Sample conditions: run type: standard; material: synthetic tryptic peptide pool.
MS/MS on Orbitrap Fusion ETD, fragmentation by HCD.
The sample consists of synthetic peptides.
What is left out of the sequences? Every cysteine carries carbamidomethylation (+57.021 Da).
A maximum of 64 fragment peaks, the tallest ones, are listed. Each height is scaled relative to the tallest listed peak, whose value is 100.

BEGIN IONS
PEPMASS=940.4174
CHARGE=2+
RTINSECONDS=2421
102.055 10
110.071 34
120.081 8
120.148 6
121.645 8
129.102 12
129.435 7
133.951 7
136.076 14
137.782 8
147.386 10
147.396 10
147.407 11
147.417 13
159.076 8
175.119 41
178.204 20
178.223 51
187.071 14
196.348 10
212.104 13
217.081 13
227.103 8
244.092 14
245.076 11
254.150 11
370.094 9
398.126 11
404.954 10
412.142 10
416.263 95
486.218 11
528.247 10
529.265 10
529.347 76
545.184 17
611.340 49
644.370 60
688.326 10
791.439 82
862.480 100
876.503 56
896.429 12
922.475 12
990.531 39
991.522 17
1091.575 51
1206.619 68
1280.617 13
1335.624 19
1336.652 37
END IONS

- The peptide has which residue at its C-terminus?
  Arginine (R).

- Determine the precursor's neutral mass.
  1878.820 Da, i.e. (m/z − 1.00728) × 2.

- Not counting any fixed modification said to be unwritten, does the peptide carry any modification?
  No reportable modification.

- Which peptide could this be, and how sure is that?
  DEGGGEEDTQAFDIGALR
Assignment confidence: 99%

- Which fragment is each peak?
  immonium E (102.055), immonium F (120.081), EG-CO internal (159.076), y1 (175.119), EG internal (187.071), a2 (217.081), EGG internal (244.092), b2 (245.076), b5-H2O (398.126), y4 (416.263), y5 (529.347), b6 (545.184), y6 (644.370), y7 (791.439), y8 (862.480), y9 (990.531), y9 13C (991.522), y10 (1091.575), y11 (1206.619)

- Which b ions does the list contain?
  b2 and b6.

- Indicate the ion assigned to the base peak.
  Identity of m/z 862.480: y8 - the last 8 residues (AFDIGALR), charge 1+.

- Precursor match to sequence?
  Taking 940.4189 as the calculated m/z, the error equals -1.6 ppm.

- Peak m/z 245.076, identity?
  Ion b2 is the peak at m/z 245.076: the first 2 residues (DE), charge 1+.